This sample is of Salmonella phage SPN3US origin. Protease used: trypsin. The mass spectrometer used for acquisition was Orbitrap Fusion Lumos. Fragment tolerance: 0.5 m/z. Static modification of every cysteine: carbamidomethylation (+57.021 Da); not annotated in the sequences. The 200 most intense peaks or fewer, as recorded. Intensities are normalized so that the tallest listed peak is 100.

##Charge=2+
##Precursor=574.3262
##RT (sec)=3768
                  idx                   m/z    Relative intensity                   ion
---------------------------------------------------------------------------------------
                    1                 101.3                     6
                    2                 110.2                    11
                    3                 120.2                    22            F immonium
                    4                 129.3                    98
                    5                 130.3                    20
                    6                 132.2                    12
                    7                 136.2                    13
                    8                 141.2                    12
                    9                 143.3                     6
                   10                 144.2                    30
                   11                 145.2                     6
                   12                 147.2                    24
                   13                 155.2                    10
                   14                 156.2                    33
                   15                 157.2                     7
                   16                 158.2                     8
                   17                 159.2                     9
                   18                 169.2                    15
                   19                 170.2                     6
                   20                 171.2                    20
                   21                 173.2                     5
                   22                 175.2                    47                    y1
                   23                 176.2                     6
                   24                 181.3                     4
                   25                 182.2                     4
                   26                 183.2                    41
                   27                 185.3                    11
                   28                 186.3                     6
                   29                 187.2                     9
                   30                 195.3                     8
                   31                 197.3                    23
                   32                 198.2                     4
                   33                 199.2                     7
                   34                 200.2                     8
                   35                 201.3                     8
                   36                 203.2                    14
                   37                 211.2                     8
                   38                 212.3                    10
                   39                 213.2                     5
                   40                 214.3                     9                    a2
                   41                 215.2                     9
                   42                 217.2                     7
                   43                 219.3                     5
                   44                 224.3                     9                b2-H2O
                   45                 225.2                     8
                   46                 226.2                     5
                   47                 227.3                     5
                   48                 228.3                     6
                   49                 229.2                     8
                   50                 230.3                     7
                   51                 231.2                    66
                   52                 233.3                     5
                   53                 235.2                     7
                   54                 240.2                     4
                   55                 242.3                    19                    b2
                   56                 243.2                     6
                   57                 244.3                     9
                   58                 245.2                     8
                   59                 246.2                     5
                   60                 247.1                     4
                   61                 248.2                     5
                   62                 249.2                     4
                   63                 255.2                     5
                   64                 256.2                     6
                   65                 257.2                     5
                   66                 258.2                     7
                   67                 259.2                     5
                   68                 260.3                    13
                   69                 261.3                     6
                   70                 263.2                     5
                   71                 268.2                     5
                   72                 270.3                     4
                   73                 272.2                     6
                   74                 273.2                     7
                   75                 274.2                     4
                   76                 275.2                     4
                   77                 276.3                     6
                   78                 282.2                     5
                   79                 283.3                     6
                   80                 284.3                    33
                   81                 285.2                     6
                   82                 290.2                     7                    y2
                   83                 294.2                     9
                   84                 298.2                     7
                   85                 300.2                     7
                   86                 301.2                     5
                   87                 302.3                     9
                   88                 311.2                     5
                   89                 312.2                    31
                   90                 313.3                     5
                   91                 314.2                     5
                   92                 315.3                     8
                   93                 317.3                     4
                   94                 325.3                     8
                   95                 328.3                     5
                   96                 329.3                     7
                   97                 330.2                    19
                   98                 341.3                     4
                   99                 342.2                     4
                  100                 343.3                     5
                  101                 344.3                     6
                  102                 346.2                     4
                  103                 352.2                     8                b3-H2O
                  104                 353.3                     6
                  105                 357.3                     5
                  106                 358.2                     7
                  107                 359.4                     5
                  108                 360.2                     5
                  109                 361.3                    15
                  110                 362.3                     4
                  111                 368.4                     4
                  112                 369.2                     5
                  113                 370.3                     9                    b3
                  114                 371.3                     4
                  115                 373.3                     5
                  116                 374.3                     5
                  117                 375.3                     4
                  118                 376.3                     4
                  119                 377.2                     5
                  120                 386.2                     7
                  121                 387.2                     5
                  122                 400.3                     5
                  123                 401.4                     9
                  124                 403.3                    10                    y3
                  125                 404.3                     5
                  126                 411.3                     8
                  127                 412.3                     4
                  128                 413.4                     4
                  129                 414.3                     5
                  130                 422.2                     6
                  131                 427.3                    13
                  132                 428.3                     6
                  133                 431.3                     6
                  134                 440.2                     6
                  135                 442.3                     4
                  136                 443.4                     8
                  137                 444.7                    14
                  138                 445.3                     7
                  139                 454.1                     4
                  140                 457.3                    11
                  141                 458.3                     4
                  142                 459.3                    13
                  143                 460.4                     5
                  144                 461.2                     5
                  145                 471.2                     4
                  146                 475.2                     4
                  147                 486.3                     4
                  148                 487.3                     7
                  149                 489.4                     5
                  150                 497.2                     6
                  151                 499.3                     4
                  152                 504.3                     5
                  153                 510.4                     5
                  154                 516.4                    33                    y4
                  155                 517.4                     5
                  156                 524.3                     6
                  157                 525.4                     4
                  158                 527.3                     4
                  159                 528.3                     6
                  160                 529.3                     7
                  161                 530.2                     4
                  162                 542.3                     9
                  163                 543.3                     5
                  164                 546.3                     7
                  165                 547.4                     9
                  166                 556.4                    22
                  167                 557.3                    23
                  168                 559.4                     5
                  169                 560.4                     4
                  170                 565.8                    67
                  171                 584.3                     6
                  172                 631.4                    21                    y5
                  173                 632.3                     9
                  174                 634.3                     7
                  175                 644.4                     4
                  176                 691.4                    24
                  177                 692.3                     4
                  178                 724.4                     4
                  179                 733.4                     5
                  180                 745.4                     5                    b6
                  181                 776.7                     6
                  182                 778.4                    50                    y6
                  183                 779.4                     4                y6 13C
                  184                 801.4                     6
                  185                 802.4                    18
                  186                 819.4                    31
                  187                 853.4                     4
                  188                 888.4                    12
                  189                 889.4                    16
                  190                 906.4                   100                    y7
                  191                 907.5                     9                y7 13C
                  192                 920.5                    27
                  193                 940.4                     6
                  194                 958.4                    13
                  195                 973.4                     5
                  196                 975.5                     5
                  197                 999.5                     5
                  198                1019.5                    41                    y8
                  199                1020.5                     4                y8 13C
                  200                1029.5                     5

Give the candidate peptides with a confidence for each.
KIQFDILDR, confident, 99%

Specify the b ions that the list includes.
b2, b3 and b6.

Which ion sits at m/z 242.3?
The peak at m/z 242.3 is assigned to b2, which represents the first 2 residues (KI), charge 1+.